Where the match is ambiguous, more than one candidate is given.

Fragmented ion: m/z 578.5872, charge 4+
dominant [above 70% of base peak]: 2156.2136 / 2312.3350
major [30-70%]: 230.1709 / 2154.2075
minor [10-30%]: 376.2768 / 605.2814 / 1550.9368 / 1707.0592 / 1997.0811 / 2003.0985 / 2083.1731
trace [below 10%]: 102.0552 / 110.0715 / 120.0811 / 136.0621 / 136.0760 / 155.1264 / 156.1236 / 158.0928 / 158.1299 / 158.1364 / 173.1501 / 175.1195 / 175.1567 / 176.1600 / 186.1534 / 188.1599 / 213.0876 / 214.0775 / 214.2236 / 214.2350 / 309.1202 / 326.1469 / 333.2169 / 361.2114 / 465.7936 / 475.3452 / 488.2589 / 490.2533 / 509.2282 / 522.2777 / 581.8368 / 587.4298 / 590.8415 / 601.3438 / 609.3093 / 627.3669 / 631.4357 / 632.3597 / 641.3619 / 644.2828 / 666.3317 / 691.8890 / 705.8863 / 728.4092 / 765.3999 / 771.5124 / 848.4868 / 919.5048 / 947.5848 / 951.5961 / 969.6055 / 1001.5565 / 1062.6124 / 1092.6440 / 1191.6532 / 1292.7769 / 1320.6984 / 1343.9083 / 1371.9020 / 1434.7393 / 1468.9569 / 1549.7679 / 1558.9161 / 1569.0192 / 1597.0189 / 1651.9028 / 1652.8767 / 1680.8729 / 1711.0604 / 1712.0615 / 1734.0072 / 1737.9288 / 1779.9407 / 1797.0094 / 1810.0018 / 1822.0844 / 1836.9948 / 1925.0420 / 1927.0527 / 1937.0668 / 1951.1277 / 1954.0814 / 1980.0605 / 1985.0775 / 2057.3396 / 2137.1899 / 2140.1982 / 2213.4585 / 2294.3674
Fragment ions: 376.28 = y1, 475.35 = y2, 631.44 = y4, 848.49 = y6, 1292.78 = y8, 1707.06 = y10, 1822.08 = y11, 1951.13 = y12, 361.21 = b1, 490.25 = b2, 605.28 = b3, 1737.93 = b10, 1836.99 = b11, 1001.56 = b5-H2O, 333.22 = a1, 102.06 = imm(E), 230.17 = tag ion
Candidate sequences: {"[TMT6plex]-MEN[Deamidated]GK[TMT6plex]SK[TMT6plex]GC[Carbamidomethyl]GVVK[TMT6plex]": "fairly high, 90%"}
Modified residues: a TMT 6/10/11-plex tag on the N-terminus, deamidation on N3, a TMT 6/10/11-plex tag on K5, a TMT 6/10/11-plex tag on K7, carbamidomethylation on C9 and a TMT 6/10/11-plex tag on K13
Elemental formula: C88[13C]16H179N21[15N]4O28S2
Precursor error: -0.6 ppm
Intensity explained: 20%
Protein: Heterogeneous nuclear ribonucleoprotein M (HNRNPM, P52272)
Location: 686-698

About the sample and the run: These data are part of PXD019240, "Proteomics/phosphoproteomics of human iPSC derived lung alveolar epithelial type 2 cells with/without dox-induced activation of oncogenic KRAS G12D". The sample was prepared from Homo sapiens. Sample details: strain: iPSC line with NKX2-1 GFP and SFTPC tdTomato reporters; material: iPSC-derived alveolar epithelial type 2 cells; genotype: doxycycline-inducible KRAS G12D in AAVS1; extract: whole proteome; tmt mix: doxycycline vs vehicle. The protein sample was treated with trypsin for digestion. For these measurements the instrument was Q Exactive HF-X. Processing: isotope clusters collapsed and converted to charge 1; other peaks left as measured.